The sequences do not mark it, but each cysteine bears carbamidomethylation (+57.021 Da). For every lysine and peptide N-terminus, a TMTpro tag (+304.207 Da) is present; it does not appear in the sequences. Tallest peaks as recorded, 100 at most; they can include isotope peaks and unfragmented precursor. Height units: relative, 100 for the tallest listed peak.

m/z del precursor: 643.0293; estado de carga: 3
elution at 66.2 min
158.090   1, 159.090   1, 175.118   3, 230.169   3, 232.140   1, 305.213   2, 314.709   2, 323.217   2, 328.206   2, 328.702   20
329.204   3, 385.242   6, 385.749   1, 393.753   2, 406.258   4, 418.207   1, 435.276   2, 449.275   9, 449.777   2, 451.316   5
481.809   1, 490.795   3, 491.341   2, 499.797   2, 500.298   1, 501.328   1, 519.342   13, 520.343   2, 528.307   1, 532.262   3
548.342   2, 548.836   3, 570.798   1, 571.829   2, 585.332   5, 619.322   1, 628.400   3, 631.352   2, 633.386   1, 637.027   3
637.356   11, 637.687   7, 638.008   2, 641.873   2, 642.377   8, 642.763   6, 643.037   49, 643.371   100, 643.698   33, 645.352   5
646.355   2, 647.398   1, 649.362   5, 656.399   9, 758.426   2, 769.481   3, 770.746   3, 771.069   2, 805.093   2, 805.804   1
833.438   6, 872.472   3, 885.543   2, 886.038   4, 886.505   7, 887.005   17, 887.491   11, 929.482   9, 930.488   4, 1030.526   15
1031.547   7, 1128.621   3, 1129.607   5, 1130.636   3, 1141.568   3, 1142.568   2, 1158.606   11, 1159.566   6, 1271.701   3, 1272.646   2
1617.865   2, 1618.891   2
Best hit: TLHLQTGNLLNWGR
Chance of being right: 0.99
Elemental formula: C80[13C]7H140N24[15N]2O23
Calculated monoisotopic mass: 1926.0760 Da
Mass error: -5.2 ppm
Explained intensity: 36%
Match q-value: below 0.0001
Observed mass: 1926.066 Da
Residues the ladder does not order: N11-W12
Ion assignments: 328.70 (b3²⁺); 1030.53 (y9); 519.34 (b2); 637.36 (precursor-NH3³⁺); 1158.61 (y10); 449.28 (b5²⁺); 656.40 (b3); 929.48 (y8); 637.69 (precursor-NH3³⁺ 13C); 385.24 (b4²⁺); 585.33 (b8²⁺); 645.35 (y5); 406.26 (b1); 930.49 (y8 13C); 637.03 (precursor-H2O³⁺); 1271.70 (y11); 769.48 (b4); 872.47 (y7); 490.80 (b6-H2O²⁺); 1141.57 (y10-NH3); 175.12 (y1); 628.40 (a3); 532.26 (y4); 329.20 (b3²⁺ 13C); 1142.57 (y10-NH3 13C); 499.80 (b6²⁺); 305.21 (whole tag); 646.36 (y5 13C); 520.34 (b2 13C); 758.43 (y6); 491.34 (a2); 449.78 (b5²⁺ 13C); 232.14 (y2); 570.80 (y10-H2O²⁺); 159.09 (imm(W)); 501.33 (b2-H2O); 528.31 (b7²⁺); 158.09 (y1-NH3); 500.30 (b6²⁺ 13C)

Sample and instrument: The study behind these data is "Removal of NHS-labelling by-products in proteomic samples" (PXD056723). Species listed for the study: Homo sapiens and Bos taurus. Sample details: strain: Expi293; material: cell line tryptic peptides; treatment: Tris quench. Enzyme used for proteolysis: trypsin. Acquired on Orbitrap Ascend with HCD.